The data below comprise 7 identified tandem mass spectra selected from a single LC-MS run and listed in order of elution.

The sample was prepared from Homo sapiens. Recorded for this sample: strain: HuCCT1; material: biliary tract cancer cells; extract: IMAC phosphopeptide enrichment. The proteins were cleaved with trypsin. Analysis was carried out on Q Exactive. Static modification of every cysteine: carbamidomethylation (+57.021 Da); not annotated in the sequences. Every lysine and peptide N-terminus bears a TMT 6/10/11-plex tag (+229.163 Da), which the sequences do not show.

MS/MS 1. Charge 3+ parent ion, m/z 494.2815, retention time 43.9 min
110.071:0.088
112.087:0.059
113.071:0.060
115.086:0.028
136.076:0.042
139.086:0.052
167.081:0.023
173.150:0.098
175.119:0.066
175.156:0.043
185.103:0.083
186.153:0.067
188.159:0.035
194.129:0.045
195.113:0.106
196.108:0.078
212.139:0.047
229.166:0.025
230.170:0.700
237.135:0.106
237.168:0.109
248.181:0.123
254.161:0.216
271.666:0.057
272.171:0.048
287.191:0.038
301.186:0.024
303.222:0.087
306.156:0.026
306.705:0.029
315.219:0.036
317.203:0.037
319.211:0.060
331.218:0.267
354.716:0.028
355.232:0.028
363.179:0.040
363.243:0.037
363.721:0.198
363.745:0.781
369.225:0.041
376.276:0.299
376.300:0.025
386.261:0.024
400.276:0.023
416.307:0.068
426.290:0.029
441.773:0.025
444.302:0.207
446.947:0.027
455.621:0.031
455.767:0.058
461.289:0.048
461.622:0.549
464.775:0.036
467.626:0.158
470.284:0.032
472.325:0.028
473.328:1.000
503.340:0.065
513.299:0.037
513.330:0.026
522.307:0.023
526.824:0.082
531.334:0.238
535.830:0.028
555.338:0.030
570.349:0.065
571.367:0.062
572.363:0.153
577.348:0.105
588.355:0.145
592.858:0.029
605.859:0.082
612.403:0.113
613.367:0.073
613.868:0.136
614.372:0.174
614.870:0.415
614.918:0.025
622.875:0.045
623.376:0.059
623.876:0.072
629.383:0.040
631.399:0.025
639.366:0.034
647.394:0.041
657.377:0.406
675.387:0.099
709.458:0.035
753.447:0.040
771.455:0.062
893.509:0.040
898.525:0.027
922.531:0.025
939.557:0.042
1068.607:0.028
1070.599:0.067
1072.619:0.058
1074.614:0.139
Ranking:
1) TLSGS[Phospho]PRPK | 0.99
Peak annotations:
mz,ion
112.087,Imm-R-NH3
230.170,cleaved tag
237.168,y2++
254.161,int. PR
303.222,a1
306.705,y3-NH3++
315.219,y3++
331.218,b1
355.232,y4-NH3++
363.745,y4++
376.276,y1
416.307,a2
426.290,b2-H2O
444.302,b2
455.767,b7-H3PO4++
461.622,p-H3PO4+++
470.284,y7-H3PO4++
473.328,y2
503.340,a3
526.824,y8-H3PO4++
531.334,b3
570.349,b4-H2O
588.355,b4
612.403,y3-NH3
657.377,b5-H3PO4
709.458,y4-NH3
939.557,y7-H3PO4

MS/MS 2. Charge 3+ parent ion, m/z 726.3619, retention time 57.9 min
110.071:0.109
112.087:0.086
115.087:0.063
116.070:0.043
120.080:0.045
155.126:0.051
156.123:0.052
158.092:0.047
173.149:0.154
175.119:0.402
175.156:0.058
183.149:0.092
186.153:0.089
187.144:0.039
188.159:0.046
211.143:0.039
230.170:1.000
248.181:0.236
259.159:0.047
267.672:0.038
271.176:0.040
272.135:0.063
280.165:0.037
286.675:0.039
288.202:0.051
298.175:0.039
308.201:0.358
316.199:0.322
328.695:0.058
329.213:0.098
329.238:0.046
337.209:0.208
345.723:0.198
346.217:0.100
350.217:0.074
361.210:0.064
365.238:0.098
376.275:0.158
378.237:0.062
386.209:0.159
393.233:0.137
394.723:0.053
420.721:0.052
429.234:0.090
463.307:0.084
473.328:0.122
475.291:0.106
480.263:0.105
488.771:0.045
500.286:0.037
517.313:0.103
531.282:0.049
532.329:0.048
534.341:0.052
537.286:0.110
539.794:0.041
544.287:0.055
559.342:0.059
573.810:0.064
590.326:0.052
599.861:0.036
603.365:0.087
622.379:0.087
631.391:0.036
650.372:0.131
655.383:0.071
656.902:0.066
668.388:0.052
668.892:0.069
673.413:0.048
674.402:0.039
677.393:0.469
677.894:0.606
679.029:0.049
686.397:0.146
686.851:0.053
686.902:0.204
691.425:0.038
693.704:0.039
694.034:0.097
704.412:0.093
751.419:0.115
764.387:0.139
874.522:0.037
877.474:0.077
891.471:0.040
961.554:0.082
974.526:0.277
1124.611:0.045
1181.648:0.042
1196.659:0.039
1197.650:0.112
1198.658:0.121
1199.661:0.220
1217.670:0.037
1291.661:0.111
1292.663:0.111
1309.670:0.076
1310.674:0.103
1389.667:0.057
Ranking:
1) MRRN[Deamidated]S[Phospho]FTPLSSSNTIR | 0.85
Peak annotations:
mz,ion
112.087,Imm-R-NH3
120.080,Imm-F
158.092,y1-NH3
175.119,y1
230.170,cleaved tag
259.159,b2++
271.176,y2-NH3
280.165,int. PLS-H2O
288.202,y2
298.175,int. PLS
328.695,b3-NH3++
337.209,b3++
361.210,b1
386.209,b4-NH3++
394.723,b4++
429.234,b5-H3PO4++
500.286,b2-NH3
517.313,b2
590.326,y5
673.413,b3
693.704,p-H3PO4+++
764.387,y7
877.474,y8
974.526,y9
1291.661,y12-H3PO4
1292.663,y12-H3PO4 iso1

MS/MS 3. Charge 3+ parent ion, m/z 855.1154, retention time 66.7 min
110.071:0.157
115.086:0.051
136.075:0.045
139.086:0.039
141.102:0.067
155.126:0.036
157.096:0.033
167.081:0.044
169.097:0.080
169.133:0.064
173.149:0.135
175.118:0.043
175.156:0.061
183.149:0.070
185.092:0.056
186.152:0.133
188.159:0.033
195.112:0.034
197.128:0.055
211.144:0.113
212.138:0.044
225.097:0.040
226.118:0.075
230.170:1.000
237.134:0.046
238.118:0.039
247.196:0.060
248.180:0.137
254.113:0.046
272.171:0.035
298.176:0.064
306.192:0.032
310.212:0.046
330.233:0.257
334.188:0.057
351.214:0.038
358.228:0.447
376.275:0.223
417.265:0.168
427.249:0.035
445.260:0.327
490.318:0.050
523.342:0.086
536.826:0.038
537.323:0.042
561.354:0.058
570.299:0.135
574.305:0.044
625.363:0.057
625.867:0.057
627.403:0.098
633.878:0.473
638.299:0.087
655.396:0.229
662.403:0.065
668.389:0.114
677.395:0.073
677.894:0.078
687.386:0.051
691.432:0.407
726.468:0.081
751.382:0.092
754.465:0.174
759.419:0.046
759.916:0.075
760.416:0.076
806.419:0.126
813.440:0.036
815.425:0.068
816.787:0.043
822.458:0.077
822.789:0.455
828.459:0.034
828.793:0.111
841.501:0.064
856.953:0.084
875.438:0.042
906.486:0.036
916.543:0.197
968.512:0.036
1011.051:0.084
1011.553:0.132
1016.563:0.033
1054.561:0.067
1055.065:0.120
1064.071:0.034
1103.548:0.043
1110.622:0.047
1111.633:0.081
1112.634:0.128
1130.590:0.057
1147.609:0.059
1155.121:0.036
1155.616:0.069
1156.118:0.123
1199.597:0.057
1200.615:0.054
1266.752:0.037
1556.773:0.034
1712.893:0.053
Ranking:
1) QSPLVSSSDS[Phospho]PPRPQPAFK | 0.90
2) QSPLVSS[Phospho]SDSPPRPQPAFK | 0.05
Localization is not certain.
Peak annotations under the best match:
mz,ion
230.170,cleaved tag
298.176,int. SPL
310.212,int. PLV
330.233,a1
351.214,int. PPR
358.228,b1
376.275,y1
417.265,a2
427.249,b2-H2O
445.260,b2
523.342,y2
536.826,y7++
537.323,y7++ iso1
625.363,y9-NH3++
625.867,y9-NH3++ iso1
627.403,a4
633.878,y9++
655.396,b4
668.389,y10-H3PO4++
691.432,y4
726.468,a5
754.465,b5
822.458,p-H3PO4+++
841.501,b6
916.543,y6
1011.051,y17-H3PO4++
1011.553,y17-H3PO4++ iso1
1054.561,y18-H3PO4++
1055.065,y18-H3PO4++ iso1
1103.548,y18++
1130.590,b9
1199.597,b10-H3PO4
1266.752,y9

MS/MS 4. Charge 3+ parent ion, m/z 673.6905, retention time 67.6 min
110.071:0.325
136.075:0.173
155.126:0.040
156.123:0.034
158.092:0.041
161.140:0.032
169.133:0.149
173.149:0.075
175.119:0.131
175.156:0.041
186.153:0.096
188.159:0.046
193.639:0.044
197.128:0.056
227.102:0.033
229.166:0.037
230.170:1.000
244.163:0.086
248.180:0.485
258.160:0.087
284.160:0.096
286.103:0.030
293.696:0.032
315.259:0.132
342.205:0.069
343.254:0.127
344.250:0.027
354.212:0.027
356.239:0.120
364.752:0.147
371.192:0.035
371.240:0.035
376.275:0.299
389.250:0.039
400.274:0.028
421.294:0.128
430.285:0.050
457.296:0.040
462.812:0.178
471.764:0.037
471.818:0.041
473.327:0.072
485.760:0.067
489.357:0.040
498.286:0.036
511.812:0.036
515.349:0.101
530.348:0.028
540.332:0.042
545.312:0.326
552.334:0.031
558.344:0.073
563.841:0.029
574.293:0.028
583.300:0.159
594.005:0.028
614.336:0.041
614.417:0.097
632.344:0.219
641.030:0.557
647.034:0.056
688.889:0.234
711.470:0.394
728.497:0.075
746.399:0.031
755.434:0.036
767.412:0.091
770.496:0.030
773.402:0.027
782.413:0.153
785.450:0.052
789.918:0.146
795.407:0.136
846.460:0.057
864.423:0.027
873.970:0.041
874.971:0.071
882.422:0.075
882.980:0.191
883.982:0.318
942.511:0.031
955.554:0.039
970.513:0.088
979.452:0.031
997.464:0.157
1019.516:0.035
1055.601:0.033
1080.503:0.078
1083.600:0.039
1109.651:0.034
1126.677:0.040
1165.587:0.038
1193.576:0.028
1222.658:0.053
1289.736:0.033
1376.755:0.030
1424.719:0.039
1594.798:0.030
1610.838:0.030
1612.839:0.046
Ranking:
1) LSDSYS[Phospho]N[Deamidated]TLPVRK | 0.90
Peak annotations:
mz,ion
136.075,Imm-Y
169.133,int. PV-CO
197.128,int. PV
230.170,cleaved tag
315.259,a1
343.254,b1
356.239,y4-NH3++
364.752,y4++
376.275,y1
421.294,y5++
430.285,b2
462.812,y6-H2O++
471.818,y6++
515.349,y2-NH3
545.312,b3
563.841,y8-H3PO4++
614.336,b4-H2O
614.417,y3-NH3
632.344,b4
641.030,p-H3PO4+++
688.889,y10-H3PO4++
711.470,y4-NH3
728.497,y4
746.399,y11-H3PO4++
767.412,a5
773.402,b12-H3PO4++
789.918,y12-H3PO4++
795.407,b5
864.423,b6-H3PO4
979.452,b7-H3PO4
1080.503,b8-H3PO4
1126.677,y8-H3PO4
1193.576,b9-H3PO4
1289.736,y9-H3PO4

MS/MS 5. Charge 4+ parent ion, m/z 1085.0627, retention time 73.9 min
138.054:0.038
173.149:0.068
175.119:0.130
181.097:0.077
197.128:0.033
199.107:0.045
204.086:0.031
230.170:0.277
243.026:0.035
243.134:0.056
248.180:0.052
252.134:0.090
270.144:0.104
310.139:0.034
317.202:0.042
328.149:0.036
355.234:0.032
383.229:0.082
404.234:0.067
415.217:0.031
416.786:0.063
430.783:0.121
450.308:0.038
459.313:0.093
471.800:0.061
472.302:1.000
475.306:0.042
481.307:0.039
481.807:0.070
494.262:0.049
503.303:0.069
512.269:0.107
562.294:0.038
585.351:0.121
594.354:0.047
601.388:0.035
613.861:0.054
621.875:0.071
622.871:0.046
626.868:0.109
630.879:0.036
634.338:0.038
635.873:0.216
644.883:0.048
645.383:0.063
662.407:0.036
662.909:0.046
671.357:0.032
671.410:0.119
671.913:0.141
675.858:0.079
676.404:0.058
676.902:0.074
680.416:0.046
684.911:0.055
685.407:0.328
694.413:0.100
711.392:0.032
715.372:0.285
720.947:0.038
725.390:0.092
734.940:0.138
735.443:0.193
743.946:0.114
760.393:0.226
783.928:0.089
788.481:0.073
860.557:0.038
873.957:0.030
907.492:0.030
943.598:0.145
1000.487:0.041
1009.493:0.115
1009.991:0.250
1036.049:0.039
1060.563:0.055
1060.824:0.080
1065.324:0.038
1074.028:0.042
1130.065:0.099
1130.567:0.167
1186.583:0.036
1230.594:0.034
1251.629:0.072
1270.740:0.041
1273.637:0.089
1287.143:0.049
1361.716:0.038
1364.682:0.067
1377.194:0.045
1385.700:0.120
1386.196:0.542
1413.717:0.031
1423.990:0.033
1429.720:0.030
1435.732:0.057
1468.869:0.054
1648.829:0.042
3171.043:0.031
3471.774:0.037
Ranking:
1) SSVKT[Phospho]PETVVPTALELQPSTSTDRPVTSEPTSQATR with an M+1 precursor | 0.90
Peak annotations:
mz,ion
175.119,y1
181.097,int. PT-H2O
197.128,int. VP
199.107,int. PT
230.170,cleaved tag
243.134,int. LE
252.134,int. PTA-H2O
270.144,int. PTA
310.139,int. PET-H2O
317.202,b1
328.149,int. PET
383.229,int. PTAL
404.234,b2
415.217,int. TALE
430.783,b4++
472.302,b5-H3PO4++
475.306,a3
503.303,b3
512.269,int. PTALE
562.294,y5
585.351,b7-H3PO4++
634.338,b7++
635.873,b8-H3PO4++
675.858,b8-H2O++
685.407,b9-H3PO4++
715.372,y13++
725.390,b9-H2O++
734.940,b10-H3PO4++
735.443,b10-H3PO4++ iso1
760.393,y7
783.928,b10++
860.557,b4
943.598,b5-H3PO4
1000.487,y19-H2O++
1009.493,y19++
1009.991,y19++ iso1
1130.065,y21++
1130.567,y21++ iso1
1270.740,b8-H3PO4
1273.637,y12
1377.194,y26-NH3++
1385.700,y26++
1386.196,y26++ iso1
1468.869,b10-H3PO4

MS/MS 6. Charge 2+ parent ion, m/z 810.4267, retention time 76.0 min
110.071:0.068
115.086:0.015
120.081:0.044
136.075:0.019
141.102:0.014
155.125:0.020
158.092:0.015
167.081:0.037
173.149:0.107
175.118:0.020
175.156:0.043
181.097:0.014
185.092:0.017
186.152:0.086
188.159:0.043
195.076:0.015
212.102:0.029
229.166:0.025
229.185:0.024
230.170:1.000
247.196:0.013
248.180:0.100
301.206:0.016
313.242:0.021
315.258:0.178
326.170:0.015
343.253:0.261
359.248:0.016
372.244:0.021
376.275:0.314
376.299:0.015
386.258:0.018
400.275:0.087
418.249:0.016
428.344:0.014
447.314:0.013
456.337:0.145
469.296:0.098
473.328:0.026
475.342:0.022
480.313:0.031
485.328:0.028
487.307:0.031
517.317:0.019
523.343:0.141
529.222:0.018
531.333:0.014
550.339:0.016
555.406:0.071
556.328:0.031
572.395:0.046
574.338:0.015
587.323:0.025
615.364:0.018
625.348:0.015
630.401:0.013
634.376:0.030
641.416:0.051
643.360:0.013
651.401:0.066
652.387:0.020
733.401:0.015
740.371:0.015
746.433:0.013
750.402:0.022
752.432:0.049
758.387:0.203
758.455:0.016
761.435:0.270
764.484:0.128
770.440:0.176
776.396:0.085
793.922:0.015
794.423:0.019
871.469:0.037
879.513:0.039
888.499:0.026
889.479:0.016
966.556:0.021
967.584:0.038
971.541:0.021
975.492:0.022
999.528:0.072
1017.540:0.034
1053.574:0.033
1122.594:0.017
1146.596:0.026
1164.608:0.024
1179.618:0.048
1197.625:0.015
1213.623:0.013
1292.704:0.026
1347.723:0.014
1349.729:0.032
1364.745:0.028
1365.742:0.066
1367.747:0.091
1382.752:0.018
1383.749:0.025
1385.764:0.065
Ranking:
1) LGSSS[Phospho]N[Deamidated]LQFK | 0.90
Peak annotations:
mz,ion
120.081,Imm-F
230.170,cleaved tag
315.258,a1
343.253,b1
359.248,y1-NH3
376.275,y1
400.275,b2
469.296,b3-H2O
487.307,b3
523.343,y2
556.328,b4-H2O
574.338,b4
634.376,y3-NH3
643.360,b5-H3PO4
651.401,y3
758.387,b6-H3PO4
761.435,p-H3PO4++
764.484,y4
871.469,b7-H3PO4
879.513,y5
999.528,b8-H3PO4
1122.594,y8-H3PO4
1146.596,b9-H3PO4
1179.618,y9-H3PO4

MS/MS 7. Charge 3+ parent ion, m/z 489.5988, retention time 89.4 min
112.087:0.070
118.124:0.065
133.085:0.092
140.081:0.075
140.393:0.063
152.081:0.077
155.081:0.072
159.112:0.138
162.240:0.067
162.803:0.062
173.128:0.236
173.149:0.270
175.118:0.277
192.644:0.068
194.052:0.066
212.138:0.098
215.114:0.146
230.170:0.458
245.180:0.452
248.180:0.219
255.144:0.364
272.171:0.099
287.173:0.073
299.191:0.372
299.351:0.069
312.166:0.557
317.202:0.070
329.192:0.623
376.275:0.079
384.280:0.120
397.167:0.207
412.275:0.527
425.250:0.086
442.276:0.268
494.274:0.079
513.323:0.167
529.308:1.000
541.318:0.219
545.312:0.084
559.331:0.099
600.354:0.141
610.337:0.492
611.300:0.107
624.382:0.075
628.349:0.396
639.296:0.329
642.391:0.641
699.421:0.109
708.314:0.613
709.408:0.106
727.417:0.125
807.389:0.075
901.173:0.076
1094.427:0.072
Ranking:
1) S[Phospho]LESVLSLGPR | 0.99
Peak annotations:
mz,ion
112.087,Imm-R-NH3
155.081,int. GP
175.118,y1
230.170,cleaved tag
255.144,y2-NH3
272.171,y2
312.166,y3-NH3
329.192,y3
397.167,b1
412.275,b2-H3PO4
425.250,y4-NH3
442.276,y4
529.308,y5
541.318,b3-H3PO4
611.300,a3
624.382,y6-H2O
628.349,b4-H3PO4
639.296,b3
642.391,y6
708.314,b4-H2O
727.417,b5-H3PO4
807.389,b5-H2O